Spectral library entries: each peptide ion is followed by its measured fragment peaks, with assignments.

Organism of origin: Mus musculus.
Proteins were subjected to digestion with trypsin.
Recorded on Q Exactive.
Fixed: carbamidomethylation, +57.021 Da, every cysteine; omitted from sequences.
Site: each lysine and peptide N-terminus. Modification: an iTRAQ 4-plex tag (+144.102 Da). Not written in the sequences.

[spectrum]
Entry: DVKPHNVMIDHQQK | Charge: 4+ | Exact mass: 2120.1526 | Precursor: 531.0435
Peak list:
peak(101.071, 3) [imm Q] peak(110.071, 39) [imm H] peak(112.087, 2) peak(145.108, 11) [intact tag] peak(157.108, 5)
peak(174.135, 4) peak(175.119, 10) peak(186.124, 5) peak(188.151, 3) peak(202.130, 7)
peak(207.124, 3) peak(212.140, 3) peak(214.119, 3) peak(225.098, 4) peak(228.182, 7)
peak(235.119, 6) peak(252.109, 2) peak(253.093, 4) peak(255.145, 3) peak(257.143, 4)
peak(260.136, 11) [b1] peak(265.164, 9) peak(266.125, 2) peak(272.172, 15) peak(288.203, 3)
peak(291.215, 24) [y1] peak(301.199, 11) peak(302.207, 5) peak(303.178, 8) peak(316.204, 9) [b3++]
peak(325.181, 7) peak(327.190, 7) [b6+++] peak(331.174, 17) peak(342.699, 10) [y4++] peak(349.162, 3) [int. PHN]
peak(350.882, 2) peak(359.205, 3) [b2] peak(360.213, 4) [b7+++] peak(365.727, 9) peak(370.257, 3)
peak(395.229, 10) peak(401.264, 10) [y2-H2O] peak(402.246, 22) [y2-NH3] peak(418.231, 4) peak(419.267, 23)
peak(433.261, 12) [b5++] peak(448.230, 2) [int. PHNV] peak(452.268, 8) peak(452.761, 11) peak(458.760, 6)
peak(467.766, 4) peak(476.285, 9) peak(487.301, 6) peak(489.781, 4) peak(490.282, 45) [b6++]
peak(500.795, 27) peak(509.801, 2) peak(510.286, 2) peak(516.286, 4) peak(517.254, 6)
peak(521.807, 7) peak(522.301, 35) peak(522.535, 2) peak(525.621, 4) [b11+++] peak(525.820, 12)
peak(526.280, 2) peak(526.542, 5) [parent-H2O++++] peak(526.790, 10) [parent-NH3++++] peak(527.041, 6) [parent-NH3++++ iso1] peak(529.323, 8) [y3-H2O]
peak(539.317, 4) peak(539.816, 33) [b7++] peak(544.369, 9) peak(547.333, 10) [y3] peak(568.302, 3) [b12+++]
peak(588.326, 2) [y12+++] peak(591.336, 2) peak(605.338, 12) [b8++] peak(631.403, 11) [b3] peak(645.348, 13)
peak(649.356, 3) peak(654.015, 2) peak(659.690, 2) peak(661.880, 2) [b9++] peak(684.392, 7) [y4]
peak(719.393, 19) [b10++] peak(730.449, 28) peak(761.461, 4) peak(789.451, 13) peak(799.418, 7) [y5]
peak(805.417, 3) peak(807.382, 4) peak(856.482, 4) peak(859.491, 13) peak(899.489, 8)
peak(903.528, 3) peak(904.518, 6) peak(912.507, 3) [y6] peak(916.513, 100) peak(1043.543, 4) [y7]
Chance of being right: 0.99